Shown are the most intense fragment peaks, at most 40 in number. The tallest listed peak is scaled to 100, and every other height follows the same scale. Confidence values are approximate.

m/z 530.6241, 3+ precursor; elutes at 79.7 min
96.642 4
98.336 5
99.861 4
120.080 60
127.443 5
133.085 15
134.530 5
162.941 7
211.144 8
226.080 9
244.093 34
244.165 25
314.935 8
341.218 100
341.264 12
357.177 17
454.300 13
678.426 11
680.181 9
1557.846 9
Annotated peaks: 120.080 immonium F | 211.144 internal LP | 226.080 b2-H2O | 244.093 b2 | 244.165 y2 | 341.218 y3 | 357.177 b3 | 454.300 y4
Peptide: DQIYDIFQLLPPK
Probability correct: 0.90
Modifications: none
Error: +0.2 ppm
Bond coverage: 5 of 12
Observed mass: 1588.850 Da
Order not fixed by the main ion series: D1-Q2, Y4-L9, P12-K13

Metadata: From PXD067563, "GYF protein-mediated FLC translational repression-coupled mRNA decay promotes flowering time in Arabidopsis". Species of origin: Arabidopsis thaliana. Conditions of this sample: material: seedlings; time: 1 week old; genotype: wild type; treatment: GFP-Trap pull-down; extract: GFP-Trap immunoprecipitate, on-bead digest. enzyme=trypsin. Instrument: Orbitrap Eclipse, HCD.